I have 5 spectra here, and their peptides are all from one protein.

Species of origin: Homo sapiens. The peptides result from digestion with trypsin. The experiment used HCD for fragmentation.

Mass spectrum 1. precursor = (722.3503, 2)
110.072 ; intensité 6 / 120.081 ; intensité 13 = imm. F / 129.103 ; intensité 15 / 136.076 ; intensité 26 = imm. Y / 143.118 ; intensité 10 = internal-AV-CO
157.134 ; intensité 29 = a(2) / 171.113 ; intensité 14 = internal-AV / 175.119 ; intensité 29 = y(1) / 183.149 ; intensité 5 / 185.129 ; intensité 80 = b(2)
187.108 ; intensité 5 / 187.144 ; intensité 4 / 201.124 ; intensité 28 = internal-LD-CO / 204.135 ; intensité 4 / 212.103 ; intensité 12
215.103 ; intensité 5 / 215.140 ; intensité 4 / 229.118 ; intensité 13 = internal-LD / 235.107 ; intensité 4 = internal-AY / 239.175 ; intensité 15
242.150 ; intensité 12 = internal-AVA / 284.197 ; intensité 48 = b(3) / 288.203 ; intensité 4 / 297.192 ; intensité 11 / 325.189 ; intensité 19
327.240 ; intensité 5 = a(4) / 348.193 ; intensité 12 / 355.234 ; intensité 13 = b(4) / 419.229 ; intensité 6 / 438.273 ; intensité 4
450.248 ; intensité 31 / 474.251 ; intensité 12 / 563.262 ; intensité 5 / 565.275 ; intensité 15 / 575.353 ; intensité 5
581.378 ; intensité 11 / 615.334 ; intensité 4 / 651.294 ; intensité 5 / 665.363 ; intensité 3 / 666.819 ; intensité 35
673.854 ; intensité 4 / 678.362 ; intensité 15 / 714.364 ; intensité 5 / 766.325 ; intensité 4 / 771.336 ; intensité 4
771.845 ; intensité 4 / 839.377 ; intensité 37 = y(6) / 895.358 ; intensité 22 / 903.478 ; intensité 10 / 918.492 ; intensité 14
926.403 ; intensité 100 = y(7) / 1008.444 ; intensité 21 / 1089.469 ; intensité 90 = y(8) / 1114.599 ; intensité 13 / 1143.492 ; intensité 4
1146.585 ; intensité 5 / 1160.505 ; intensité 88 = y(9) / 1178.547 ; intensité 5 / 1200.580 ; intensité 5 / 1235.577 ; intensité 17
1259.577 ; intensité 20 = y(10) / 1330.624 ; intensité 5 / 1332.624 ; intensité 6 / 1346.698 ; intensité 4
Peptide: LAVAYSC(+57.02)LDFQ(+0.98)R
Estimated probability: 0.99
Competing matches: -

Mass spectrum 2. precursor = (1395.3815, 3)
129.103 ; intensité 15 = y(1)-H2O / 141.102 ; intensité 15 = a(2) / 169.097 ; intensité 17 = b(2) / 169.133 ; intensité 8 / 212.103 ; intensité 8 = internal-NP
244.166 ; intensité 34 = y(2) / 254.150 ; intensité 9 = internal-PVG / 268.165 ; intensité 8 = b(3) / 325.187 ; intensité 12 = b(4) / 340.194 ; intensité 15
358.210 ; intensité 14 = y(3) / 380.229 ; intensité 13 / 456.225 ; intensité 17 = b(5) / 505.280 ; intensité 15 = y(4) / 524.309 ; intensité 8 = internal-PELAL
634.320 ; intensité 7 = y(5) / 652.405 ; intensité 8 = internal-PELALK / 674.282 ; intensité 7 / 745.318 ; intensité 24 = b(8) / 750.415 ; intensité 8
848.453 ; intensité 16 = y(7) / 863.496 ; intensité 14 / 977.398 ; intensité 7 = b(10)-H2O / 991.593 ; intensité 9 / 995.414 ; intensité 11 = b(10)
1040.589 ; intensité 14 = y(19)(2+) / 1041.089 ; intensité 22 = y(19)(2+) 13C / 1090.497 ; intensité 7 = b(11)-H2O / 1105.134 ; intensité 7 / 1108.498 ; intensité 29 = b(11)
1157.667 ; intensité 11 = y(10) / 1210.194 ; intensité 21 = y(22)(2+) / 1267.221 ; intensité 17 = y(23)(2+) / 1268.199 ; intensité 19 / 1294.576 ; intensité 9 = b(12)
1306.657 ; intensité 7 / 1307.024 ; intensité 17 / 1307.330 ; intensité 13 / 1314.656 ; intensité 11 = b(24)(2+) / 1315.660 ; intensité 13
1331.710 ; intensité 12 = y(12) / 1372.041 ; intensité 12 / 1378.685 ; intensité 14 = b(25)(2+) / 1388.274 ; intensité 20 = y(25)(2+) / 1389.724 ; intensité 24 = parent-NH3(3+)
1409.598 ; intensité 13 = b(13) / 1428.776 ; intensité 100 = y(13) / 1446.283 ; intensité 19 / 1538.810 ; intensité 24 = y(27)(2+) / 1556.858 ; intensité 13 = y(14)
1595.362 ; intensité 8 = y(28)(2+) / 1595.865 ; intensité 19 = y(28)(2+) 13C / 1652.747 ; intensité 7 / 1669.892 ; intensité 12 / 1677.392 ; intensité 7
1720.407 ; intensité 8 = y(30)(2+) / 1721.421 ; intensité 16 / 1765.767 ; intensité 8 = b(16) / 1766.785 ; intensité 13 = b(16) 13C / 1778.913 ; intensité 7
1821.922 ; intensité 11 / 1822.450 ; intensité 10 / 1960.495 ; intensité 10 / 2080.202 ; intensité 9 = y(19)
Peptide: APVGMSSDSYIWDLENPNKPELALKPSSPLVTLEFNPK
Estimated probability: 0.99
Competing matches: -

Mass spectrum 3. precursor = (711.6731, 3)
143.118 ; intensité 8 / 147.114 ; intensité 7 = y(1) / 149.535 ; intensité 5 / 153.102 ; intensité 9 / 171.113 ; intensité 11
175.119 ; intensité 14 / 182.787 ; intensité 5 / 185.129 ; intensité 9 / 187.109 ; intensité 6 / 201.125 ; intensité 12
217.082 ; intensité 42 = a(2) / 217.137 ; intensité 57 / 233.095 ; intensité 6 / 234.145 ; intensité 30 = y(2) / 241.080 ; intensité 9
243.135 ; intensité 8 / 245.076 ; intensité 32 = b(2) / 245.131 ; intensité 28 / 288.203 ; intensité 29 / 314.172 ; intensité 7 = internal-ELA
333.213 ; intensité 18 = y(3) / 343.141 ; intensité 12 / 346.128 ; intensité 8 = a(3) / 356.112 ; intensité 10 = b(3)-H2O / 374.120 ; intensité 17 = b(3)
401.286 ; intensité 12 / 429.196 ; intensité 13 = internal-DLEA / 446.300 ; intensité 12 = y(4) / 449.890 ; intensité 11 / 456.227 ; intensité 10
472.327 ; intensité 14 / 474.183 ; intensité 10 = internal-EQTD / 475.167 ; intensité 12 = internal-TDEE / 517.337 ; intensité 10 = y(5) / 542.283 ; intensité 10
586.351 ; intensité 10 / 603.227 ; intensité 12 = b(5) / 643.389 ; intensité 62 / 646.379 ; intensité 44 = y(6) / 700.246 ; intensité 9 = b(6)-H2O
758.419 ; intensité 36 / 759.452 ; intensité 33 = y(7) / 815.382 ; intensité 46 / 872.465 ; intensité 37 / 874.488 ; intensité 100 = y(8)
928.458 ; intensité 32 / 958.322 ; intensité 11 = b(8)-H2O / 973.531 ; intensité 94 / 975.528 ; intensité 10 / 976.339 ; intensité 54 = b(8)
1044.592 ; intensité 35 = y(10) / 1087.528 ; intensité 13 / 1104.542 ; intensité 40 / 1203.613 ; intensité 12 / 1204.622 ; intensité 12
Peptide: DEEQTDEELAVDLEALVSK
Estimated probability: 0.99
Competing matches: -

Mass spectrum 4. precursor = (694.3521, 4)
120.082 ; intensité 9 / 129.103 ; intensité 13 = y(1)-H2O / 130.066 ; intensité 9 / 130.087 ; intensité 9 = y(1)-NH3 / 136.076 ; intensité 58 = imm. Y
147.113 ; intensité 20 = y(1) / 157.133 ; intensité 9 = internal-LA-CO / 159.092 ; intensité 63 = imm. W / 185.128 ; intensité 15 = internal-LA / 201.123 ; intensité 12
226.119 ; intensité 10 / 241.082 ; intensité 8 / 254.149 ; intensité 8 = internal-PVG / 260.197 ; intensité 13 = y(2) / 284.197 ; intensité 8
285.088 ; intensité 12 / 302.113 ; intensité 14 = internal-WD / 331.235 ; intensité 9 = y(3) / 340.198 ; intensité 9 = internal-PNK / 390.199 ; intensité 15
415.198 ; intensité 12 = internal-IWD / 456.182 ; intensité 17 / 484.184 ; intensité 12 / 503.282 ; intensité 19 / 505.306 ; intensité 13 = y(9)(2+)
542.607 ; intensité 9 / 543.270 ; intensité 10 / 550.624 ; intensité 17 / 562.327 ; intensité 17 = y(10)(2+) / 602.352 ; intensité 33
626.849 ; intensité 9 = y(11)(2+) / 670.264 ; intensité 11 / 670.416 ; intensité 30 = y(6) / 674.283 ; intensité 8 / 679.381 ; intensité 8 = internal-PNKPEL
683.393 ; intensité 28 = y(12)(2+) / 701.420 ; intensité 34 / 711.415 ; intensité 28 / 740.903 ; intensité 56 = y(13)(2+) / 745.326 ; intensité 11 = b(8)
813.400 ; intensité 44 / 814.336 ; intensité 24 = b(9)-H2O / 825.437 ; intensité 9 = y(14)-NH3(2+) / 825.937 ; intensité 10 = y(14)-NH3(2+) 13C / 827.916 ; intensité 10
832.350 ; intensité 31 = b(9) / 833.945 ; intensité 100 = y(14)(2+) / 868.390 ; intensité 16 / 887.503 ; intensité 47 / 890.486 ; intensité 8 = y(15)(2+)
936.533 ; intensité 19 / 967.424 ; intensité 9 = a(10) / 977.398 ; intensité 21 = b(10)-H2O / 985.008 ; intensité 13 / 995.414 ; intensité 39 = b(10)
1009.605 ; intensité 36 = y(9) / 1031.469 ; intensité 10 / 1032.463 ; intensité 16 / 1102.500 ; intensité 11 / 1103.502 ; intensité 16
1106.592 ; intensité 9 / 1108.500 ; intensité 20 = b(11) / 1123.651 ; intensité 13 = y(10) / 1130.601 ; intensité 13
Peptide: APVGMSSDSYIWDLENPNKPELALK
Estimated probability: 0.98
Competing matches: -

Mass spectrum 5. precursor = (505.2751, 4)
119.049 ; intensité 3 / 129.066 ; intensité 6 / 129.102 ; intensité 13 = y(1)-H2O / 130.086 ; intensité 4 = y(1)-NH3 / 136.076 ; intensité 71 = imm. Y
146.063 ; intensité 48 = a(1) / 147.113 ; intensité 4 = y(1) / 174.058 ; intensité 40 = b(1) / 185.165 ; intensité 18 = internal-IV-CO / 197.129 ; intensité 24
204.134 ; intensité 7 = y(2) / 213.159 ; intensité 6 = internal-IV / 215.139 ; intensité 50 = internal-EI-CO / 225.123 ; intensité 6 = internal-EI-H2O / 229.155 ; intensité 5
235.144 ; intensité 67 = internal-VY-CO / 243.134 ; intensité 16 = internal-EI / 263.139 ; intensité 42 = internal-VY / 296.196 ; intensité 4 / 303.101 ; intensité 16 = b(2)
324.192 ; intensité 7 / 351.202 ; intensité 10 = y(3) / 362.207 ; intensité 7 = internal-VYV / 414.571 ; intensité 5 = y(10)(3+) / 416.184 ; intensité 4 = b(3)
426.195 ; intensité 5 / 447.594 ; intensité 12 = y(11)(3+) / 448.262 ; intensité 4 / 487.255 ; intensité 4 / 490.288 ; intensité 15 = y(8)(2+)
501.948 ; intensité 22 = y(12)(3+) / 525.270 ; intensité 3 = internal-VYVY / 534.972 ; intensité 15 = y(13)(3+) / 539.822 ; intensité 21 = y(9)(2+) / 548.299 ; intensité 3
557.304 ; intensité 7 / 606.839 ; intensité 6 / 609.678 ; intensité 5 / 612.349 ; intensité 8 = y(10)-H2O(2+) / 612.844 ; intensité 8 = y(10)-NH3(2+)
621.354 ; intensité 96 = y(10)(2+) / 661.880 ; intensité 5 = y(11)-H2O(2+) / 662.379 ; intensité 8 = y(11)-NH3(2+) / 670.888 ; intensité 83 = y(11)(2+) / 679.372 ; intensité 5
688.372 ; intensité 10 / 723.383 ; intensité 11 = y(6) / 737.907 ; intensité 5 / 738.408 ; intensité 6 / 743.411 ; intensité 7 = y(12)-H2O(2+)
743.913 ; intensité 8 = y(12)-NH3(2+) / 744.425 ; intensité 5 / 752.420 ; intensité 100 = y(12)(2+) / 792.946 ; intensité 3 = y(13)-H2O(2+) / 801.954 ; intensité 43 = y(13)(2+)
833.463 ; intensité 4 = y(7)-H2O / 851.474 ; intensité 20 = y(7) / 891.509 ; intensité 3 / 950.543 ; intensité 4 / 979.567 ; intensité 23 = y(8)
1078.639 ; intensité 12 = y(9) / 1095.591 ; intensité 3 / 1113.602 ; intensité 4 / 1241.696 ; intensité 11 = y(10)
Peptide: (+42.01)-MEIVYVYVKKRSEFGK
Estimated probability: 0.99
Competing matches: -

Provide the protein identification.
Dynein axonemal intermediate chain 2 (DNAI2, Q9GZS0).

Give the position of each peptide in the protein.
MEIVYVYVKKRSEFGK (1-16), LAVAYSCLDFQR (178-189), APVGMSSDSYIWDLENPNKPELALK (190-214), APVGMSSDSYIWDLENPNKPELALKPSSPLVTLEFNPK (190-227), DEEQTDEELAVDLEALVSK (529-547).

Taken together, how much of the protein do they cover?
Coverage 14% (85/605 residues).